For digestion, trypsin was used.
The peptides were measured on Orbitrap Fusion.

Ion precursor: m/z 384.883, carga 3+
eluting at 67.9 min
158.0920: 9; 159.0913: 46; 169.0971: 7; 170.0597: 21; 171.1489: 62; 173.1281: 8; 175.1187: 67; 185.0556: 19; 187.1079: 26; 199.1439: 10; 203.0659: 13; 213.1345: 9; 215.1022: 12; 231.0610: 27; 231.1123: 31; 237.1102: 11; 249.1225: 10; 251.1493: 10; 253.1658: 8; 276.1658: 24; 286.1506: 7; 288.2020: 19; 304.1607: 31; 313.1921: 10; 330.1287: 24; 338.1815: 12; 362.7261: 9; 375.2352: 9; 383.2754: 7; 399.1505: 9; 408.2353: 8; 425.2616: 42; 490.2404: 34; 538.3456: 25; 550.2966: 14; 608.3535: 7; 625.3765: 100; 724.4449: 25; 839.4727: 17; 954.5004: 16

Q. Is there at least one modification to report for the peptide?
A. Nope.

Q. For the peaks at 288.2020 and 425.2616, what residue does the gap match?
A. Gap 137.0596: histidine (H), residue mass 137.0589.

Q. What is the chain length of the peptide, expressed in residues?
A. The peptide is 10 residues long.

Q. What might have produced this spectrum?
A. VVDDVSLHIR [very strong, 99%]

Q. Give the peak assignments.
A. 158.0920 y(1)-NH3 | 169.0971 internal VS-H2O | 171.1489 a(2) | 175.1187 y(1) | 187.1079 internal VS | 199.1439 b(2) | 203.0659 internal DD-CO | 213.1345 y(3)^2+ | 215.1022 internal VD | 231.0610 internal DD | 251.1493 internal LH | 288.2020 y(2) | 313.1921 y(5)^2+ | 330.1287 internal VDD | 338.1815 internal SLH | 362.7261 y(6)^2+ | 408.2353 y(3)-NH3 | 425.2616 y(3) | 538.3456 y(4) | 608.3535 y(5)-NH3 | 625.3765 y(5) | 724.4449 y(6) | 839.4727 y(7) | 954.5004 y(8)

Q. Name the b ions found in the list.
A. b2.

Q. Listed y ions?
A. y1, y2, y3, y4, y5, y6, y7 and y8.

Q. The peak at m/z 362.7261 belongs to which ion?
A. The identity of the m/z 362.7261 peak is y(6)^2+: the last 6 residues (VSLHIR), charge 2+.

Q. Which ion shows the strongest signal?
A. The identity of the m/z 625.3765 peak is y(5): the last 5 residues (SLHIR), charge 1+.